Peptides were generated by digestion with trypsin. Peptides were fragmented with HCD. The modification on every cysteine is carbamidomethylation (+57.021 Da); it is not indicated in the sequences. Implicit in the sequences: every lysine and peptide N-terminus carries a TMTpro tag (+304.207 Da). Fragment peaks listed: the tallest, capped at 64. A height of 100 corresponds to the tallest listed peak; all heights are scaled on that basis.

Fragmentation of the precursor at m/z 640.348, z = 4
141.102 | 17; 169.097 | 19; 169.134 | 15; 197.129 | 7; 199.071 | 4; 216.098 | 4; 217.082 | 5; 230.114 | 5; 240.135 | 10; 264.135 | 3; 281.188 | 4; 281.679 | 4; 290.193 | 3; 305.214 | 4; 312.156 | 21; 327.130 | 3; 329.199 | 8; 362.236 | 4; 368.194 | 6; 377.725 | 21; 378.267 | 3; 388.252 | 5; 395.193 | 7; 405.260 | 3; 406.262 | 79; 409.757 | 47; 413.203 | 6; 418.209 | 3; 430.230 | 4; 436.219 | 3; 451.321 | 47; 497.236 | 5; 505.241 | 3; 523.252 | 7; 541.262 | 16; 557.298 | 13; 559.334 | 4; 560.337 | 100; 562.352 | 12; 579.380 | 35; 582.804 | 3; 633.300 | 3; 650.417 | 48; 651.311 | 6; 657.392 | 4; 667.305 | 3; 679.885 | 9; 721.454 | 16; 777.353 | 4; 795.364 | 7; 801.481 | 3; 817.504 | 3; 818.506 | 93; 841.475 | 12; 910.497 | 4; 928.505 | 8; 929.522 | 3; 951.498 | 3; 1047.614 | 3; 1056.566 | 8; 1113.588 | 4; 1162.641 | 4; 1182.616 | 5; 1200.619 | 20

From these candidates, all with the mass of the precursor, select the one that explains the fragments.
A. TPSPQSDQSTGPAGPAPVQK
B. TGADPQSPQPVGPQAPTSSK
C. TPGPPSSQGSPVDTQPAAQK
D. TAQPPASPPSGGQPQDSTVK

C, peptide TPGPPSSQGSPVDTQPAAQK. Matches among the b and y ions: 5 for A, 2 for B, 19 for C and 2 for D.

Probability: 0.99
Assignments: 141.102 PA-28 internal, 169.097 PA internal, 169.134 PV-28 internal, 197.129 PV internal, 199.071 DT-18 internal, 216.098 SQ internal, 217.082 DT internal, 230.114 TQ internal, 240.135 PAA internal, 281.679 y2-17(2+), 290.193 y2(2+), 305.214 cleaved tag, 312.156 PVD internal, 368.194 QPAA internal, 378.267 a1, 406.262 b1, 409.757 y5(2+), 413.203 PVDT internal, 436.219 PGPPS internal, 451.321 y1, 497.236 PPSSQ internal, 523.252 PGPPSS internal, 541.262 PVDTQ internal, 560.337 b3, 562.352 y2-17, 579.380 y2, 650.417 y3, 657.392 b4, 679.885 y10(2+), 721.454 y4, 801.481 y5-17, 818.506 y5, 841.475 b6, 910.497 b7-18, 928.505 b7, 951.498 y16(2+), 1047.614 y7, 1056.566 b8, 1113.588 b9, 1162.641 y8, 1182.616 b10-18, 1200.619 b10